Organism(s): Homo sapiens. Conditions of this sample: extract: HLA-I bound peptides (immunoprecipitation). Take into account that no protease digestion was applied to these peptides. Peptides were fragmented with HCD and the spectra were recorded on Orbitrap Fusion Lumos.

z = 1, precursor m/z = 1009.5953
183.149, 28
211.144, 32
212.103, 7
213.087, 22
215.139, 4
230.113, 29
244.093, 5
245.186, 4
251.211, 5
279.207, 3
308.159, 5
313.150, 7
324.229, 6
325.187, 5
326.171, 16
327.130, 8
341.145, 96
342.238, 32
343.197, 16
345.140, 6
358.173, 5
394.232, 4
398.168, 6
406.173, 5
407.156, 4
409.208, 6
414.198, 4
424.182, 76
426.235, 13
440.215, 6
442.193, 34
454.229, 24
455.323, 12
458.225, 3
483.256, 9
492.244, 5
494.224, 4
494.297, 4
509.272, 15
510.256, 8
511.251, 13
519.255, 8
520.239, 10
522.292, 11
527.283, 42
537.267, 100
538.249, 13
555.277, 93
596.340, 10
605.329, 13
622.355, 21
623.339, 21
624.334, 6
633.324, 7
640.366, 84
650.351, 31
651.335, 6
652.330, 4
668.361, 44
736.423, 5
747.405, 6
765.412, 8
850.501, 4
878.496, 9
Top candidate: LPDQTLPIL (high)
Modified residues: none | Theoretical neutral mass: 1008.5855 Da | Precursor mass error: +2.5 ppm | Matched intensity: 68% | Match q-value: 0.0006 | Protein match: Pumilio homolog 1 (PUM1, Q14671) | Protein positions: 1018-1026 | Species: Homo sapiens | Neutral mass: 1008.588 Da | Residues the ladder does not order: L1-P2
Matched peaks: 245.186 -> y2; 342.238 -> y3; 455.323 -> y4; 211.144 -> b2; 326.171 -> b3; 454.229 -> b4; 555.277 -> b5; 668.361 -> b6; 765.412 -> b7; 878.496 -> b8; 324.229 -> y3-H2O; 537.267 -> b5-H2O; 538.249 -> b5-NH3; 650.351 -> b6-H2O; 651.335 -> b6-NH3; 747.405 -> b7-H2O; 183.149 -> a2; 426.235 -> a4; 527.283 -> a5; 640.366 -> a6; 850.501 -> a8; 325.187 -> int. QTL-H2O; 327.130 -> int. DQT-H2O; 341.145 -> int. PDQ; 343.197 -> int. QTL; 345.140 -> int. DQT; 442.193 -> int. PDQT; 458.225 -> int. DQTL; 652.330 -> int. PDQTLP